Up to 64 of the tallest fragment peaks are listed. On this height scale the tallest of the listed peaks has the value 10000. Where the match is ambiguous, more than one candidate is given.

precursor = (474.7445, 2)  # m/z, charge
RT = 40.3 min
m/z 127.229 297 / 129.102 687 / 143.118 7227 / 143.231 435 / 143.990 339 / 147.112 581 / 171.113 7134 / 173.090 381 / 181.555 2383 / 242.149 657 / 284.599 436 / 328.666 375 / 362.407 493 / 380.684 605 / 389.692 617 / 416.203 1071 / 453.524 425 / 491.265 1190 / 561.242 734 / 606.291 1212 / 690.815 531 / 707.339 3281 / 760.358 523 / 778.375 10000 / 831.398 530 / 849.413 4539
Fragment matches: 147.112 [y1 +K]; 491.265 [y4 +C(cam)IA]; 606.291 [y5 +D]; 707.339 [y6 +T]; 778.375 [y7 +A]; 389.692 [y7²⁺]; 849.413 [y8 +A]; 171.113 [b2 +VA]; 242.149 [b3 +A]; 129.102 [y1-H2O]; 760.358 [y7-H2O]; 380.684 [y7-H2O²⁺]; 831.398 [y8-H2O]; 416.203 [y8-H2O²⁺]; 143.118 [a2]; 173.090 [internal AT]
Match: VAATDC(cam)IAK
Certainty: 99%
Runners-up: none close
Chemical formula: C39H69N11O14S; Calculated mass: 947.4746 Da; Precursor mass error: -0.2 ppm; Backbone bonds with an ion: 6 of 8; Precursor neutral mass: 947.474 Da; Termini: one end was not made by the enzyme

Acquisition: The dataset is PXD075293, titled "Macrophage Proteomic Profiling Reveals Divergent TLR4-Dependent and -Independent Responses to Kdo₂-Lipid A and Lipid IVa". The sample analysed here came from Mus musculus. Experimental condition: strain: immortalized bone-marrow-derived macrophages (iBMDM); material: cells; genotype: AOAH knockout; treatment: Pam3CSK4 priming then transfected Kdo2-lipid A (double stimulation); time: 6 h priming then 24 h transfection. For digestion, trypsin was used. For these measurements the instrument was LTQ Orbitrap Elite and fragmentation was done by HCD.